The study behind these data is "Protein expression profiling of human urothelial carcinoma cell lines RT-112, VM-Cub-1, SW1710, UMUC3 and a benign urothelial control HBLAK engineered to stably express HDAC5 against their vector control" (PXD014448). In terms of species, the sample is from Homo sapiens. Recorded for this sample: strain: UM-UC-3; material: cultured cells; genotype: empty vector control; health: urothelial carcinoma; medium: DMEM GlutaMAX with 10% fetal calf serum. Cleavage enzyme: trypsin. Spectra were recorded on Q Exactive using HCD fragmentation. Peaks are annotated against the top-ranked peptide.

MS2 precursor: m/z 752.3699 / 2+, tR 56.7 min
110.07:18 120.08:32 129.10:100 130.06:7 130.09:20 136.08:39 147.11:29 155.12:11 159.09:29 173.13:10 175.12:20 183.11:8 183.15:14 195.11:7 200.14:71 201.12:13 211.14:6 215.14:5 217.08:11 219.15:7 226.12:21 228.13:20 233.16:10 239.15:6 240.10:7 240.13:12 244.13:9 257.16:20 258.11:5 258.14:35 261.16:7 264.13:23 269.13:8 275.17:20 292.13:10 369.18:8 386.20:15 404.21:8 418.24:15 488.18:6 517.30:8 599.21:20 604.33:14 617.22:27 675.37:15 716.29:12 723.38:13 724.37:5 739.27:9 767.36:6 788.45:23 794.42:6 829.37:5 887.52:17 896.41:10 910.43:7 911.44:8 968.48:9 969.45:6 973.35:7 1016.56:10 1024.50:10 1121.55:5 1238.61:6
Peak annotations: y1+ +K = 147.11; y2+ +Q = 275.17; y3+ +E = 404.21; y4+ +L = 517.30; y5+ +S = 604.33; y6+ +A = 675.37; y7+ +L = 788.45; y8+ +V = 887.52; y9+ +E = 1016.56; b4+ = 488.18; b5+ +E = 617.22; b6+ +V = 716.29; b7+ +L = 829.37; y1-H2O+ = 129.10; y1-NH3+ = 130.09; y2-H2O+ = 257.16; y2-NH3+ = 258.14; y3-H2O+ = 386.20; b5-H2O+ = 599.21
Proposed peptide: C[Pyro-carbamidomethyl]TDKEVLASLEQK
Estimated probability: 0.70
Observed mass: 1502.725 Da